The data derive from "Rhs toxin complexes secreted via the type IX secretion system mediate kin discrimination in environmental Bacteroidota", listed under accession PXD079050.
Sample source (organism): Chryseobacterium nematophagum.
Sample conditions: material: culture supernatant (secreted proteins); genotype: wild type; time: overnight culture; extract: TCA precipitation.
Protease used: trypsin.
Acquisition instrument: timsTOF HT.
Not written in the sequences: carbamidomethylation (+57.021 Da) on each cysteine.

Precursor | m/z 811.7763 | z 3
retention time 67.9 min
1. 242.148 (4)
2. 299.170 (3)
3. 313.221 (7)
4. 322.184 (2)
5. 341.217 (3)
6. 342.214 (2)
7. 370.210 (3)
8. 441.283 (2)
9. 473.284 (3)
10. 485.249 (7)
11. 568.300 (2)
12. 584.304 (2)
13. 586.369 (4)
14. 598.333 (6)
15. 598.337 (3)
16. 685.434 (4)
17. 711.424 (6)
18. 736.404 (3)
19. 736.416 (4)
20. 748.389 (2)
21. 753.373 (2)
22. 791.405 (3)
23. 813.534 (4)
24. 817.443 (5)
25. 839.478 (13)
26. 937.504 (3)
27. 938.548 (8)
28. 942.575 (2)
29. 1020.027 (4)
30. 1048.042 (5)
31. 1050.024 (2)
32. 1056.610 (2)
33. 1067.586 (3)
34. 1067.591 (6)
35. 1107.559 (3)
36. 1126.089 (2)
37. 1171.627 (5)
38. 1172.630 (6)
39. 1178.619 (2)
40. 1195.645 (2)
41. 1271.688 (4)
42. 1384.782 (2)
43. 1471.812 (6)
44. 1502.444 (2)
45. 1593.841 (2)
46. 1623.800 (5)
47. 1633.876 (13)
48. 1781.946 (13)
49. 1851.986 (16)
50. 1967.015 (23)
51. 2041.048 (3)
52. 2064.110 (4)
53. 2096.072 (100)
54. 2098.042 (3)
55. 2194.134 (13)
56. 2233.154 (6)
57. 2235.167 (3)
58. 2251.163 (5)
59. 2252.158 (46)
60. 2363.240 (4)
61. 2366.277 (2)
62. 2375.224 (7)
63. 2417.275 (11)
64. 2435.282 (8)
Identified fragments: b3 (299.170), y2 (322.184), a4 (342.214), b4 (370.210), y3 (485.249), internal PIDEL (568.300), y4 (598.333), y5 (711.424), y6 (839.478), b9 (937.504), y7 (938.548), y8 (1067.586), b11-H2O (1107.559), y20-H2O^2 (1172.630), y9-NH3 (1178.619), y9 (1195.645), y16 (1967.015), y17 (2064.110)
Best match: ALNAPIDELTSLQEVQILYFR
Reliability: confident
Chemical formula: C111H177N27O34 | Calculated monoisotopic mass: 2432.2951 Da | Error: +4.9 ppm | Matched intensity: 21% | Species: Chryseobacterium nematophagum | Neutral mass: 2432.307 Da | Order taken from the database: A1-N3, I6-L9, T10-L12, F20-R21
Likely interfering peptide: ALGVGADAFYSLVDNEKVIIQGR, 3+, precursor 812.43. Ions: b3 (242.148), b4 (341.217), y4 (473.284), b7 (584.304), y5 (586.369), y6 (685.434), y7 (813.534), y8 (942.575), y9 (1056.610), y16 (1851.986), y20 (2194.134), y21 (2251.163)